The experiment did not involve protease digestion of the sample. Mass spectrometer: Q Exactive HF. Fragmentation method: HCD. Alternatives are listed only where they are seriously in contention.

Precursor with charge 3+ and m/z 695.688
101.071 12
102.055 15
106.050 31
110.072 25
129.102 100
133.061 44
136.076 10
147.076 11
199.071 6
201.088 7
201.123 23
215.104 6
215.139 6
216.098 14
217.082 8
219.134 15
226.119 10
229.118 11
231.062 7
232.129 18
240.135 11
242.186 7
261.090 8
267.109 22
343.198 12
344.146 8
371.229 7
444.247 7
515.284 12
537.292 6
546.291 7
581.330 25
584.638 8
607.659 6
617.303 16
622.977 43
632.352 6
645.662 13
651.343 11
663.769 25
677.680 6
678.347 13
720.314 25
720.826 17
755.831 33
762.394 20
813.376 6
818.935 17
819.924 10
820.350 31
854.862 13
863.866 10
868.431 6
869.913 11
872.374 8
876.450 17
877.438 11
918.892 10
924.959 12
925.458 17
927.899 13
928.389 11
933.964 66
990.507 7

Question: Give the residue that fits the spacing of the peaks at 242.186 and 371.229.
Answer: The gap equals 129.043 and corresponds to glutamate (E), which has a residue mass of 129.043.

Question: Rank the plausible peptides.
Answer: KLEKEKSEYKMEIDDLS
Confidence in the match: confident, 99%

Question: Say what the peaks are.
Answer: 933.964 b15^2+; 106.050 y1; 201.123 y2-H2O; 762.394 b12^2+; 876.450 b14^2+; 818.935 b13^2+; 720.826 y12-NH3^2+; 925.458 b15-NH3^2+; 102.055 imm. E; 219.134 y2; 924.959 b15-H2O^2+; 515.284 internal EKEK; 136.076 imm. Y; 344.146 internal IDD; 990.507 b16^2+; 371.229 b3; 242.186 b2; 632.352 b10^2+